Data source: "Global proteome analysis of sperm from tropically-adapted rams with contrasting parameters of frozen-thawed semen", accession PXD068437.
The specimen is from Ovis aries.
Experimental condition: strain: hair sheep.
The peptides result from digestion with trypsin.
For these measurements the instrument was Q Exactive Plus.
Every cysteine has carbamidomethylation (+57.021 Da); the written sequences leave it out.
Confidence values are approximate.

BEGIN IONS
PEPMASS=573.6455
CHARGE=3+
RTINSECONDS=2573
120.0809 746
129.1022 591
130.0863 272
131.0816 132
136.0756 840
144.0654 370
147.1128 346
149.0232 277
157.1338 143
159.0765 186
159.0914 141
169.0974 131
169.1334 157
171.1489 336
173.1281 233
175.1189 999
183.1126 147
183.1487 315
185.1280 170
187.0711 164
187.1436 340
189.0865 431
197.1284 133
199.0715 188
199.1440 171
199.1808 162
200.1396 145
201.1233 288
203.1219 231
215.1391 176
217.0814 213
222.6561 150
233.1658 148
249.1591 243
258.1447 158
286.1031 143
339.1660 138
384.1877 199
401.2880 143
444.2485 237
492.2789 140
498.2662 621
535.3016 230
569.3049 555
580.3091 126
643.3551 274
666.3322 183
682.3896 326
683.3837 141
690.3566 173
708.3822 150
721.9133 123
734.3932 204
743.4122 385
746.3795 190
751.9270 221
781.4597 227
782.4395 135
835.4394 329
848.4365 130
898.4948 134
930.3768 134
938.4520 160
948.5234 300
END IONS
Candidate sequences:
1) MVPANTPVQVIAPPER	90%
Mods: none | Monoisotopic mass: 1717.9185 Da | Precursor mass error: -2.2 ppm | Explained intensity: 19% | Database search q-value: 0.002 | Measured neutral mass: 1717.915 Da | Order not shown by the fragments: M1-Q9, P13-E15
Ions assigned: 175.1189 y(1); 203.1219 a(2); 384.1877 y(3)-NH3; 498.2662 y(4); 569.3049 y(5); 682.3896 y(6); 781.4597 y(7)